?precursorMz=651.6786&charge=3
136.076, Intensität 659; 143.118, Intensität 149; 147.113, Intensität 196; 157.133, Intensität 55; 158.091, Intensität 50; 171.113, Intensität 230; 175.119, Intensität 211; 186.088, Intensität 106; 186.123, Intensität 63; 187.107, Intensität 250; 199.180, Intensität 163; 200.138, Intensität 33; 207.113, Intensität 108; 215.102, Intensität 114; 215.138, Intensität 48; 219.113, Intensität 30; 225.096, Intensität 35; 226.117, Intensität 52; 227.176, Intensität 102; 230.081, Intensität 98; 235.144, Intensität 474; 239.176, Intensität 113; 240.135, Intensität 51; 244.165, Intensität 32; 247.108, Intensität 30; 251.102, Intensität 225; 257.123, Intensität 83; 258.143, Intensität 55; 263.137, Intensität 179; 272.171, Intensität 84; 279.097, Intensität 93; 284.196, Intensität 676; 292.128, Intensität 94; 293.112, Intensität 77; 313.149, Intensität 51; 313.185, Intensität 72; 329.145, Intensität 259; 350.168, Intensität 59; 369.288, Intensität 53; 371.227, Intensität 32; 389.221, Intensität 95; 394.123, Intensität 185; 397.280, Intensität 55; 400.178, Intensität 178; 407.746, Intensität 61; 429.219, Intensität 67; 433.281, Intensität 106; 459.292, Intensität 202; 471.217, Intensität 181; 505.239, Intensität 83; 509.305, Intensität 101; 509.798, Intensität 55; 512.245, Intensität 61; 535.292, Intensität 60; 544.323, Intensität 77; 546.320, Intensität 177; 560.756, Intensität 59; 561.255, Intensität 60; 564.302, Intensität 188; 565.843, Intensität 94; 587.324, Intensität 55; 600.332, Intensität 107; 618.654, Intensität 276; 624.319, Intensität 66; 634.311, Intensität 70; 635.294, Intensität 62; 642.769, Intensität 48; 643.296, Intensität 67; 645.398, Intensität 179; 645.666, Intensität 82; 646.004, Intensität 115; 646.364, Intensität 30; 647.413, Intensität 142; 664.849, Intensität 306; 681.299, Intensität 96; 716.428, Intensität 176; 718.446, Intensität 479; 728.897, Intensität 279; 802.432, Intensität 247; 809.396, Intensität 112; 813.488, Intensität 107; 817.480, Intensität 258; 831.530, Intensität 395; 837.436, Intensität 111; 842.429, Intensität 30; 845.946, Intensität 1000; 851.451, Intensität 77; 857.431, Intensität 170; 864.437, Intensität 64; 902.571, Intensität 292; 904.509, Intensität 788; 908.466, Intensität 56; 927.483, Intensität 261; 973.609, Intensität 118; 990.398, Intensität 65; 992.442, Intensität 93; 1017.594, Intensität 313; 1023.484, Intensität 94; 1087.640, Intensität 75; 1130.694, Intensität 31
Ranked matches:
1. VYSFKEQQEELQLRR (99%)
Mods: none
Calculated mass: 1952.0116 Da
Bond coverage: 8 of 14
Precursor neutral mass: 1952.014 Da
Order not shown by the fragments: Q7-E9, E10-R14
Peaks accounted for: 845.946 is y13++, 136.076 is immonium Y, 235.144 is a2, 664.849 is y10++, 728.897 is y11++, 618.654 is y14+++, 927.483 is y14++, 802.432 is y12++, 175.119 is y1, 564.302 is y13+++, 263.137 is b2, 646.004 is precursor-NH3+++, 837.436 is y13-NH3++, 600.332 is y9++, 645.666 is precursor-H2O+++, 864.437 is b7-H2O, 407.746 is y6++, 535.292 is y12+++, 350.168 is b3, 158.091 is y1-NH3
Apparently also in the isolation window: GLLLSTAVSPSKK, 2+, precursor 650.90. Ions: 147.113 is y1, 171.113 is b2, 284.196 is b3, 397.280 is b4, 459.292 is y4, 546.320 is y5, 716.428 is y7, 817.480 is y8, 904.509 is y9, 1017.594 is y10

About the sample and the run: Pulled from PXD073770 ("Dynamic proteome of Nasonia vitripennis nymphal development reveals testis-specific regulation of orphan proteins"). Taxonomy: Nasonia vitripennis. The protease used was trypsin. The experiment used Q Exactive HF as its mass spectrometer.